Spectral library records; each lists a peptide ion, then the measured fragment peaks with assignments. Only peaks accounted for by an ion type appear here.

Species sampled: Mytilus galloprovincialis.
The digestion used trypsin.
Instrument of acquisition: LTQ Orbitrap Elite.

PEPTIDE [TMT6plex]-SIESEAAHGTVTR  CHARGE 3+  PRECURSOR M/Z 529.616
102.05 16 Imm-E
110.07 100 Imm-H
175.12 18 y1
181.11 5 internal AH-CO
209.10 8 internal AH
230.17 62 whole tag
259.14 12 y2-NH3
317.20 7 b1
375.23 5 y3
395.20 8 internal HGTV
430.29 15 b2
476.28 8 y4
533.30 84 y5
559.33 27 b3
628.35 9 b4-H2O
646.36 22 b4
670.37 27 y6
741.40 12 y7
747.41 16 a5
757.39 11 b5-H2O
775.40 66 b5
812.43 9 y8
846.44 45 b6
899.46 12 b7-H2O
917.47 24 b7
Estimated probability: 0.99

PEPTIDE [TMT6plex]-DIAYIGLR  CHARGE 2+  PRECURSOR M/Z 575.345
112.09 8 Imm-R-NH3
136.08 30 Imm-Y
158.09 19 y1-NH3
175.12 50 y1
230.17 49 whole tag
271.18 8 y2-NH3
328.20 16 y3-NH3
345.20 45 b1
345.22 10 y3
348.19 12 internal IAY
430.29 15 a2
441.28 7 y4-NH3
458.28 27 b2
458.31 11 y4
529.32 100 b3
621.37 12 y5
664.39 31 a4
692.37 81 b4
805.50 75 y7
862.49 52 b6
Estimated probability: 0.99

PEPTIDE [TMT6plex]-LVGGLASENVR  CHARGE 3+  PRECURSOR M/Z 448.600
175.12 16 y1
230.17 20 whole tag
315.26 11 a1
343.25 33 b1
371.21 6 y3-NH3
388.23 15 y3
442.32 20 b2
499.34 44 b3
517.27 7 y4
528.37 18 a4
556.37 100 b4
604.31 53 y5
641.46 12 a5
657.33 18 y6-H2O
669.45 28 b5
675.34 57 y6
Estimated probability: 0.99